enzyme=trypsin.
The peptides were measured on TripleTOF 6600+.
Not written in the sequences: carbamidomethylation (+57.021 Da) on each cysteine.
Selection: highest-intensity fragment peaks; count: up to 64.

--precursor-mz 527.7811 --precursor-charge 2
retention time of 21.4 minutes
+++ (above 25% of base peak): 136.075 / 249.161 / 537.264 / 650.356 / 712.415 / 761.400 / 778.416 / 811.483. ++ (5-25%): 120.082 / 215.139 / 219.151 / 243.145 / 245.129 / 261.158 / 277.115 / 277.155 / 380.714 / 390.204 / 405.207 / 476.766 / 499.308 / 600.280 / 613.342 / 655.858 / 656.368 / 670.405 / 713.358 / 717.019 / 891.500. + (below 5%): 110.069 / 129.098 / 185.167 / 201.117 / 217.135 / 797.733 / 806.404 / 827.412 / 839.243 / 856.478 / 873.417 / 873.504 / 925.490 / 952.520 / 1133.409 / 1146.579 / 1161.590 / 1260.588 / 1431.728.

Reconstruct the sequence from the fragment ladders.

Taking the precursor at m/z 527.7811 with its charge of 2+, we get a neutral mass of 1053.548 Da.

Here is the y series, read from the C-terminus and starting from water plus a proton (19.018):
y2 261.158: +242.140 = a gap that could be E + L/I, or K + N
y3 390.204: +129.046 = E
y4 537.264: +147.060 = F
y5 650.356: +113.092 = L/I
y6 778.416: +128.060 = Q
y7 891.500: +113.084 = L/I
Taking the last y ion from MH+ leaves 163.05 = Y

With a proton (1.007) as the starting point, the b ladder from the N-terminus reads:
b2 277.155: +276.148 = a gap that could be L/I + Y
b3 405.207: +128.052 = Q

Combined: YLQLFE{242.140}. These steps give only the mass of each gap. L stands for leucine or isoleucine, which have the same mass.

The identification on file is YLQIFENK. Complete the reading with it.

242.140: NK, 242.138 by calculation
Whole peptide: calculated 1053.549 Da, measured 1053.548.

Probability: 0.99
Matched peaks: 261.158 y2, 390.204 y3, 537.264 y4, 650.356 y5, 778.416 y6, 891.500 y7, 277.155 b2, 405.207 b3, 243.145 y2-H2O, 761.400 y6-NH3, 873.504 y7-H2O, 249.161 a2, 120.082 immonium F, 136.075 immonium Y